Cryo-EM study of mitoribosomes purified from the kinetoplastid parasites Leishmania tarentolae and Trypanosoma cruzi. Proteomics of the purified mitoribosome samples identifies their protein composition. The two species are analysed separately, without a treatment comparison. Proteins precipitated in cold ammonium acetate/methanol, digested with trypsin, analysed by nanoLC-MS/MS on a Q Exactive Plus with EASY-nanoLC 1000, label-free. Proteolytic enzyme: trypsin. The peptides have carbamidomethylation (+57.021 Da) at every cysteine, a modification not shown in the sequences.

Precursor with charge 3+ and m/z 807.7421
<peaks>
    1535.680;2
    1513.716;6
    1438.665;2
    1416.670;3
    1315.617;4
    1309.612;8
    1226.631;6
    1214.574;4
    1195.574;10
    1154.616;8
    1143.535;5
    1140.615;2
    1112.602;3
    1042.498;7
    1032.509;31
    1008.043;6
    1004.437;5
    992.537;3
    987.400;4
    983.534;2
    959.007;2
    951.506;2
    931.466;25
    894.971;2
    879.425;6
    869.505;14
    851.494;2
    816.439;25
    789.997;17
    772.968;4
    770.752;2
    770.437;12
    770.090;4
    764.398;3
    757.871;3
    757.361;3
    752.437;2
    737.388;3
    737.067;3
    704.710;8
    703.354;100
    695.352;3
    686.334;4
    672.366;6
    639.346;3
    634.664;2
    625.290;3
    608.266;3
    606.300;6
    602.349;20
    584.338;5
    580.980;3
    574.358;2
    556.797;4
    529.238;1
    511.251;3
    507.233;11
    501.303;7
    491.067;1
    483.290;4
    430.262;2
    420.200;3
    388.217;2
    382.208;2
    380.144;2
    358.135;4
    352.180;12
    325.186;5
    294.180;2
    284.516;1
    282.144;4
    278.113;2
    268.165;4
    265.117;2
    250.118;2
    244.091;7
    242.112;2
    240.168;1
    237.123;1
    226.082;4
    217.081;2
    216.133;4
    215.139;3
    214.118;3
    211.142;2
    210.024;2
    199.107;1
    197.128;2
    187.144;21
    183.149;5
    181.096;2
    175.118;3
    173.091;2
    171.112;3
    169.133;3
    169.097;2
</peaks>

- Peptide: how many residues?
  22 residues in total.

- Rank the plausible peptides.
  ATSKLTPAVNENYTDIPVSNMR
Confidence: 0.99

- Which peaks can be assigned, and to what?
  m/z 703.354: y6
m/z 1032.509: y9
m/z 816.439: y7
m/z 931.466: y8
m/z 187.144: int(LT-CO)
m/z 602.349: b6
m/z 869.505: b9
m/z 770.437: b8
m/z 352.180: y6++
m/z 507.233: y4
m/z 1195.574: y10
m/z 1309.612: y11
m/z 501.303: b5
m/z 244.091: int(NE)
m/z 606.300: y5
m/z 1226.631: b12
m/z 183.149: int(IP-CO)
m/z 584.338: b6-H2O
m/z 483.290: b5-H2O
m/z 216.133: int(SK)
m/z 226.082: int(NE-H2O)
m/z 686.334: y6-NH3
m/z 556.797: b11++
m/z 268.165: int(PAV)
m/z 358.135: int(NEN)
m/z 169.133: int(PV-CO)
m/z 171.112: int(AV)
m/z 1112.602: b11
m/z 511.251: int(PAVNE)
m/z 625.290: int(PAVNEN)
m/z 214.118: int(VN)
m/z 420.200: y3
m/z 215.139: int(LT)
m/z 695.352: b13++
m/z 175.118: y1
m/z 851.494: b9-H2O
m/z 211.142: int(IP)
m/z 380.144: int(YTD)
m/z 1438.665: y12
m/z 169.097: int(PA)
m/z 173.091: b2
m/z 382.208: int(PAVN)
m/z 278.113: int(NY)
m/z 388.217: b4
m/z 574.358: a6
m/z 217.081: int(TD)
m/z 752.437: b8-H2O
m/z 250.118: int(NY-CO)
m/z 242.112: b3-H2O
m/z 1535.680: y13-NH3
m/z 197.128: int(PV)
m/z 430.262: int(TSKL)
m/z 265.117: int(YT)
m/z 181.096: int(TP-H2O)
m/z 529.238: int(PVSNM)
m/z 237.123: int(YT-CO)
m/z 199.107: int(TP)